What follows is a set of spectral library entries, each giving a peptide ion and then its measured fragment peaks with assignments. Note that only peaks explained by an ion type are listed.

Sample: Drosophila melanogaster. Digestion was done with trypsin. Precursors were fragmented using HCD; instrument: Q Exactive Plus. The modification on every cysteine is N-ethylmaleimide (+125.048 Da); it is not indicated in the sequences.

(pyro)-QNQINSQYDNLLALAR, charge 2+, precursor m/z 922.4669
136.076   17 = imm(Y)
175.119   24 = y1
202.083   4 = int(NS)
208.072   4 = b2-18
226.083   11 = b2
242.150   4 = int(QI)
243.109   10 = int(NQ)
246.156   38 = y2
315.167   4 = int(INS)
326.146   9 = a3
337.115   7 = b3-17
354.141   100 = b3
359.240   28 = y3
430.278   34 = y4
439.231   18 = a4
450.199   4 = b4-17
467.226   22 = b4
543.362   20 = y5
581.269   6 = b5
650.289   4 = b6-18
656.447   6 = y6
668.298   10 = b6
770.490   11 = y7
796.362   5 = b7
885.514   25 = y8
959.423   6 = b8
1048.579   46 = y9
1176.639   22 = y10
1246.647   4 = y11-17
1263.671   40 = y11
1301.578   13 = b11
1360.690   20 = y12-17
1377.716   42 = y12
1490.803   4 = y13
Assignment confidence: 0.99

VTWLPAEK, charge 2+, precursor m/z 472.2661
70.066   17 = imm(P)
72.082   100 = imm(V)
74.061   9 = imm(T)
84.045   8 = imm(E-18)
84.081   19 = imm(K-17)
86.097   54 = imm(L/I)
102.055   8 = imm(E)
129.102   19 = y1-18
130.087   5 = y1-17
147.113   6 = y1
159.092   26 = imm(W)
169.098   3 = int(PA)
173.129   49 = a2
183.113   5 = b2-18
201.124   31 = b2
258.145   5 = y2-18
260.139   6 = int(TW-28)
272.176   8 = int(WL-28)
276.155   7 = y2
288.135   11 = int(TW)
298.140   11 = int(PAE)
300.171   4 = int(WL)
347.192   3 = y3
363.695   7 = y6-17^2
369.192   7 = b3-18
444.246   74 = y4
557.330   25 = y5
743.409   32 = y6
844.457   12 = y7
Assignment confidence: 0.99

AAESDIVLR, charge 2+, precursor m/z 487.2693
72.082   37 = imm(V)
84.045   14 = imm(E-18)
86.097   92 = imm(L/I)
102.055   37 = imm(E)
115.087   88 = a2
143.082   100 = b2
173.092   13 = int(AE-28)
175.119   33 = y1
199.072   5 = int(ES-18)
201.087   14 = int(AE)
201.124   9 = int(DI-28)
217.082   4 = int(ES)
229.119   4 = int(DI)
272.124   9 = b3
288.203   24 = y2
387.271   41 = y3
442.747   6 = y8-18^2
500.356   26 = y4
615.382   24 = y5
702.415   68 = y6
813.447   15 = y7-18
831.457   62 = y7
902.495   6 = y8
Assignment confidence: 0.99

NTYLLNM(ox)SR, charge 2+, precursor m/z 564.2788
86.097   100 = imm(L/I)
87.056   24 = a1
112.087   8 = imm(R-17)
136.076   90 = imm(Y)
175.119   35 = y1
188.103   31 = a2
216.098   29 = b2
262.151   9 = y2
361.152   12 = b3-18
379.162   14 = b3
459.233   12 = y4-64
507.260   14 = y8^2
523.231   20 = y4
572.315   15 = y5-64
636.313   41 = y5
685.402   17 = y6-64
749.397   35 = y6
848.459   13 = y7-64
912.461   28 = y7
Assignment confidence: 0.99

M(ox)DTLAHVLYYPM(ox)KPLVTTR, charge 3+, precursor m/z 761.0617
175.119   13 = y1
185.165   8 = int(VL-28)
187.144   5 = int(TL-28)
201.124   5 = int(VT)
211.144   5 = int(PL)
213.160   5 = int(VL)
215.139   6 = int(TL)
245.096   19 = int(PM(ox))
263.070   14 = b2
276.138   5 = int(M(ox)K)
343.714   5 = y6^2
346.107   4 = b3-18
364.117   7 = b3
373.190   20 = int(PM(ox)K)
421.255   4 = int(LAHV)
497.806   13 = y9-64^2
529.805   53 = y9^2
579.336   5 = y10-64^2
589.367   5 = y5
611.336   5 = y10^2
673.707   7 = y17^3
685.297   11 = b6
686.420   100 = y6
720.368   7 = b7-64
739.730   65 = precursor-64^3
749.413   9 = y12^2
755.063   5 = precursor-18^3
756.374   6 = a7
784.365   13 = b7
798.947   5 = y13^2
814.514   16 = y7
835.474   9 = y14-64^2
867.476   14 = y14^2
870.995   6 = y15-64^2
897.450   16 = b8
902.994   10 = y15^2
927.538   6 = y16-64^2
959.542   6 = y16^2
961.545   5 = y8
994.602   20 = y9-64
996.517   9 = b9-64
1058.604   26 = y9
1060.513   29 = b9
1159.577   11 = b10-64
1195.582   5 = a10
1221.668   5 = y10
1223.575   29 = b10
Assignment confidence: 0.99

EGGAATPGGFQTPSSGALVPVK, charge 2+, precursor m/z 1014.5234
147.113   8 = y1
169.134   5 = int(VP-28)
173.092   5 = int(AT)
186.087   4 = int(GGA)
197.128   5 = int(VP)
212.103   3 = int(PGG)
244.093   3 = b3
257.125   5 = int(GGAA)
297.120   15 = b4-18
315.130   6 = b4
343.234   72 = y3
358.172   5 = a5
368.157   10 = b5-18
386.167   6 = b5
442.303   7 = y4
459.219   4 = a6
469.204   50 = b6-18
487.212   14 = b6
566.256   3 = b7-18
588.278   8 = int(PGGFQT)
762.415   5 = y16-18^2
771.420   68 = y16^2
821.944   16 = y17^2
848.458   4 = y18-18^2
954.562   31 = y10
973.440   3 = b11
1005.520   5 = precursor-18^2
1055.614   13 = y11
1056.480   3 = b12-18
1074.485   3 = b12
1166.645   2 = y12-17
1183.676   8 = y12
1330.735   6 = y13
1387.762   5 = y14
1444.779   6 = y15
1541.833   100 = y16
1642.880   9 = y17
1667.802   2 = b19-18
1668.804   3 = b19-18+i
1685.817   4 = b19
Assignment confidence: 0.99